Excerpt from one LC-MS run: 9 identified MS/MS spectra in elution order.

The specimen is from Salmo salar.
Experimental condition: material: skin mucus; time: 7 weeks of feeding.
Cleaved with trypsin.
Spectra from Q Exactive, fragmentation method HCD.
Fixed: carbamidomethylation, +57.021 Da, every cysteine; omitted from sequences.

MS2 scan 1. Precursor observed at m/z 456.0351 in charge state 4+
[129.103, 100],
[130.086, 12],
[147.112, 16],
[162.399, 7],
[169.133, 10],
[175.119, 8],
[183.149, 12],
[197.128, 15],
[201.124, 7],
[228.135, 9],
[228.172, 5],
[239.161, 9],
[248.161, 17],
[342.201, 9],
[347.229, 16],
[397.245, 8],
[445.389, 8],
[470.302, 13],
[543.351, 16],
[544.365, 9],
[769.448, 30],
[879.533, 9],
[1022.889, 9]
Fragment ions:
* 147.112 = y1
* 248.161 = y2
* 347.229 = y3
* 543.351 = y5
* 769.448 = y7
* 228.172 = b2
* 470.302 = b4
* 129.103 = y1-H2O
* 130.086 = y1-NH3
* 879.533 = y8-H2O
* 342.201 = VEI internal
* 397.245 = PVVT internal
Peptide candidates:
- KVEIVQVKKPEPVVTK (90%)
Theoretical neutral mass: 1820.1135 Da | Protein: Keratin, type I cytoskeletal 13 (LOC106587847, A0A1S3PWC1) | Residues: 395-410 | Protein's organism: Salmo salar

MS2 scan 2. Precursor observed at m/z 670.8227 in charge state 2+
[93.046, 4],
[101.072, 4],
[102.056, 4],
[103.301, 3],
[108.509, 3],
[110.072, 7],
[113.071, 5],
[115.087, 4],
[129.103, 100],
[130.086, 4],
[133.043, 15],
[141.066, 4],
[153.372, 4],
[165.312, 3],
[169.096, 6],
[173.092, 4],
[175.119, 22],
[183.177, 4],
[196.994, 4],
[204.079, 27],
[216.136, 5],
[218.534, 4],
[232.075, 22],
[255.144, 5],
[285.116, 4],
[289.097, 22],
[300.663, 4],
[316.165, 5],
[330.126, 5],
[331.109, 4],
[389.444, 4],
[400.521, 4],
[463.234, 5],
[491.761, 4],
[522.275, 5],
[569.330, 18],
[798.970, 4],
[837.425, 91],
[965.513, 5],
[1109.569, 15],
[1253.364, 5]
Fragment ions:
* 175.119 = y1
* 837.425 = y7
* 965.513 = y8
* 1109.569 = y10
* 232.075 = b2
* 289.097 = b3
* 133.043 = a1
* 204.079 = a2
* 169.096 = PA internal
* 216.136 = SK internal
* 316.165 = PAF internal
* 463.234 = PAFF internal
* 102.056 = Imm-E
Peptide candidates:
- CAGSKPAFFAER (99%)
Theoretical neutral mass: 1339.6343 Da

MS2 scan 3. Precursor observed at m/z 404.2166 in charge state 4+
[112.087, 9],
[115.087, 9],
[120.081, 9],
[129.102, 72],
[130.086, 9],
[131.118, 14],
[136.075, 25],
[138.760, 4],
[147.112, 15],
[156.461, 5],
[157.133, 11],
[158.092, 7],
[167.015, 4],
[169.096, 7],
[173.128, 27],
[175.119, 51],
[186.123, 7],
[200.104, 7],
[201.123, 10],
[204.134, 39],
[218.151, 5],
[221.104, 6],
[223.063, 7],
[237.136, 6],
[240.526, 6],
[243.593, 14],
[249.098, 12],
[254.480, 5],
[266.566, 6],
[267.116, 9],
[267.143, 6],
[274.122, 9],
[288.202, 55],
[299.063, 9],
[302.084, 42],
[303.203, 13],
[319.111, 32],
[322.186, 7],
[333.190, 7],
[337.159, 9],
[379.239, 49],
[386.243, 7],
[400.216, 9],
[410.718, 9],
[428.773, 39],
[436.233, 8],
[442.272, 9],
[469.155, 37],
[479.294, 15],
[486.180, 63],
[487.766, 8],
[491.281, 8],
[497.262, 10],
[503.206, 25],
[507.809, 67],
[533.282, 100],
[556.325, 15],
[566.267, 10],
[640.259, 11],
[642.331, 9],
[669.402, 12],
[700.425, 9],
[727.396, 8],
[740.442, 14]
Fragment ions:
* 147.112 = y1
* 204.134 = y2
* 303.203 = y3
* 491.281 = y5
* 200.104 = b2
* 337.159 = b3
* 436.233 = b4
* 410.718 = b7++
* 129.102 = y1-H2O
* 130.086 = y1-NH3
* 186.123 = y2-H2O
* 386.243 = y4-H2O
* 237.136 = y5-H2O++
* 487.766 = b9-H2O++
* 112.087 = Imm-R-NH3
Peptide candidates:
- AQHVDLRATMSTVGK (90%)
Theoretical neutral mass: 1612.8355 Da | Protein: Bryoporin isoform X1 (LOC106607309, A0A1S3S5K1) | Residues: 210-224 | Protein's organism: Salmo salar

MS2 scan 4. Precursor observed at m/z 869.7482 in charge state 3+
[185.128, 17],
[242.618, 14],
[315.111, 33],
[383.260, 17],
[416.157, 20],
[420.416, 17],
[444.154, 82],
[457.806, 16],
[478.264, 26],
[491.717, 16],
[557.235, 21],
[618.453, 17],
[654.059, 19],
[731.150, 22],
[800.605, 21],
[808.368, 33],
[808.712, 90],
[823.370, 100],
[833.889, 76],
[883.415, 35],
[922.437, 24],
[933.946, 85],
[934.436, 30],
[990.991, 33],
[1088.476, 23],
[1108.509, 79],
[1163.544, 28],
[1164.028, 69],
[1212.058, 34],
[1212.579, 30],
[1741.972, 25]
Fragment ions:
* 478.264 = y4
* 833.889 = y13++
* 883.415 = y14++
* 933.946 = y15++
* 1163.544 = y19++
* 1212.058 = y20++
* 185.128 = b2
* 315.111 = PGC internal
* 444.154 = PGCE internal
* 557.235 = PGCEI internal
Peptide candidates:
- ALPGCEITVGQDKECERWPYAK (90%)
Theoretical neutral mass: 2606.2257 Da | Protein: Glutamine amidotransferase-like class 1 domain-containing protein 3, mitochondrial (LOC106612300, A0A1S3SWU6) | Residues: 145-166 | Protein's organism: Salmo salar

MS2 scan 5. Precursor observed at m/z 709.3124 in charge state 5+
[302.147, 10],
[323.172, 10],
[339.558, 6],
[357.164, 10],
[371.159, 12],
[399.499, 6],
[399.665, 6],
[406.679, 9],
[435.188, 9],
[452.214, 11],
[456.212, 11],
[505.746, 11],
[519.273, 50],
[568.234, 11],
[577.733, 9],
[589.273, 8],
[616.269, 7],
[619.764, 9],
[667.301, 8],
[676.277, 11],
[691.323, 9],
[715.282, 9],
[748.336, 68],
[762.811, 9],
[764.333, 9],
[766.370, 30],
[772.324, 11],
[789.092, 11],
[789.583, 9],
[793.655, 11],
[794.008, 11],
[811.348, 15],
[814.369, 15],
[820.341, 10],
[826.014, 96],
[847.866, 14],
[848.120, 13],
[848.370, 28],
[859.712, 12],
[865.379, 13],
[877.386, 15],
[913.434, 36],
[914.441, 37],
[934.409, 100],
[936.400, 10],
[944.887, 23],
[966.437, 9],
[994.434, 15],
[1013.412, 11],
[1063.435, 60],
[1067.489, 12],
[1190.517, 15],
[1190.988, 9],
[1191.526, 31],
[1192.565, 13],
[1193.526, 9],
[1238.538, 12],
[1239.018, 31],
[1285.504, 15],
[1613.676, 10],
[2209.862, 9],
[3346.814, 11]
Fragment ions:
* 519.273 = y4
* 691.323 = y6
* 748.336 = y7
* 877.386 = y8
* 934.409 = y9
* 1063.435 = y10
* 1191.526 = y11
* 793.655 = y20+++
* 1238.538 = y21++
* 826.014 = y21+++
* 302.147 = b3
* 399.665 = b7++
* 435.188 = b8++
* 1067.489 = b10
* 966.437 = b17++
* 452.214 = PPQE internal
* 589.273 = PPQEH internal
Peptide candidates:
- GPFAQCHAVVPPQEHFEECMKEGEGGDALCR (90%)
Theoretical neutral mass: 3541.5272 Da

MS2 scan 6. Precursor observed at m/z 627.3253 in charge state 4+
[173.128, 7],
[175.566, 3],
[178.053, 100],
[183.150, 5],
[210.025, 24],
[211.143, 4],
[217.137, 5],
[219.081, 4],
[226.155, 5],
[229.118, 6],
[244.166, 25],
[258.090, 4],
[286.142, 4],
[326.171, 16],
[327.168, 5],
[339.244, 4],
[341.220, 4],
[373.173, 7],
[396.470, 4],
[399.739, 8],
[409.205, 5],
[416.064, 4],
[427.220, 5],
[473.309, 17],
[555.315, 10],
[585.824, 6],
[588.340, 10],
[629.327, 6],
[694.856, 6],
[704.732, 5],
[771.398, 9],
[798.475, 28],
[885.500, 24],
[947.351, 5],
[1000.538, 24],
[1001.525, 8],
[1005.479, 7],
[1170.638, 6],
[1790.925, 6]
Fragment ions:
* 244.166 = y2
* 473.309 = y4
* 588.340 = y5
* 798.475 = y7
* 399.739 = y7++
* 885.500 = y8
* 1000.538 = y9
* 1170.638 = y11
* 585.824 = y11++
* 629.327 = y12++
* 694.856 = y13++
* 229.118 = b2
* 771.398 = b7
* 1005.479 = b9
* 226.155 = y2-H2O
* 183.150 = PL-CO internal
* 211.143 = PL internal
* 219.081 = MS internal
* 286.142 = GLD internal
* 326.171 = PLD internal
* 373.173 = SGLD internal
* 427.220 = PLDT internal
* 555.315 = PLDTK internal
Peptide candidates:
- VEKLADDFSLMSGLDSPLDTKPK (99%)
Theoretical neutral mass: 2505.2673 Da | Protein: Calpastatin (cast, A0ABM3DQ87) | Protein's organism: Salmo salar

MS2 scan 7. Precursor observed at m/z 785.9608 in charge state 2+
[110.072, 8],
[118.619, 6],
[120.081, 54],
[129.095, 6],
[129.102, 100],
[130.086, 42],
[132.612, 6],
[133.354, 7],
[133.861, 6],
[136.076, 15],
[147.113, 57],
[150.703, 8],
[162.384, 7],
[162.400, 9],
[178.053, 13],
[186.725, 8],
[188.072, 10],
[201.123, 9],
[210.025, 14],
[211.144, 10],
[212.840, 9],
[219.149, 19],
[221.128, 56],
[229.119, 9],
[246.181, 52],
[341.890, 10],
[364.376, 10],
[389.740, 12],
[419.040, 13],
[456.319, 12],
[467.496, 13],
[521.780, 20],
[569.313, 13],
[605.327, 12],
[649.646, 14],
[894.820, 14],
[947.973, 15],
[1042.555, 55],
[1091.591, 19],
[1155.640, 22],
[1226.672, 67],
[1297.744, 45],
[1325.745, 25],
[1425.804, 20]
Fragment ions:
* 147.113 = y1
* 246.181 = y2
* 1042.555 = b10
* 521.780 = b10++
* 1155.640 = b11
* 1226.672 = b12
* 1325.745 = b13
* 129.102 = y1-H2O
* 130.086 = y1-NH3
* 569.313 = b11-H2O++
* 605.327 = b12-NH3++
* 1297.744 = a13
Peptide candidates:
- ETSGGLRDLLLAVVK (90%)
Theoretical neutral mass: 1569.9090 Da

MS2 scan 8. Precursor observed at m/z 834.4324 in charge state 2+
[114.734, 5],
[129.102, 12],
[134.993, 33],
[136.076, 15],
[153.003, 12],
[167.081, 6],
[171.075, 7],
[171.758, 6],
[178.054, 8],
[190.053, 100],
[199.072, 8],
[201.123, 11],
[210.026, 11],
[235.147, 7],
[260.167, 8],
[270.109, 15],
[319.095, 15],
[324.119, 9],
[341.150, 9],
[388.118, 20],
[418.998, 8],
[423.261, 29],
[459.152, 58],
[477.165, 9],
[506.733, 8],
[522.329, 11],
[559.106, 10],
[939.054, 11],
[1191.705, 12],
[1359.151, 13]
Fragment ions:
* 423.261 = y3
* 522.329 = y4
* 1191.705 = y10
* 190.053 = b1
* 319.095 = b2
* 477.165 = b4
* 129.102 = y1-H2O
* 388.118 = b3-H2O
* 459.152 = b4-H2O
* 201.123 = TV internal
* 136.076 = Imm-Y
Peptide candidates:
- (+42.01)-M(+15.99)ESAIQTVVEVYLK (90%)
Theoretical neutral mass: 1666.8488 Da | Protein: S100-A16 (S10AG, B5XDV1) | Residues: 1-14 | Protein's organism: Salmo salar

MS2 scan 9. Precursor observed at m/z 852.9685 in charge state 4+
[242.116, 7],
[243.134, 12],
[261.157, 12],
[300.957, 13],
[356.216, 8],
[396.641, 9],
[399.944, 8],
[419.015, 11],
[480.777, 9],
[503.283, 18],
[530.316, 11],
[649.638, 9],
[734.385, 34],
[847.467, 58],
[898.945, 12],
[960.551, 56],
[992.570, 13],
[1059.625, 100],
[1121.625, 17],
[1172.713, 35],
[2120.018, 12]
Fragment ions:
* 261.157 = y2
* 503.283 = y4
* 992.570 = y8
* 1121.625 = y9
* 898.945 = y16++
* 734.385 = b6
* 847.467 = b7
* 960.551 = b8
* 480.777 = b8++
* 1059.625 = b9
* 530.316 = b9++
* 1172.713 = b10
* 243.134 = LE internal
* 356.216 = ILE internal
Peptide candidates:
- IVSRYDIIVILEVVDESGTSVETFLKELNK (90%)
Theoretical neutral mass: 3407.8440 Da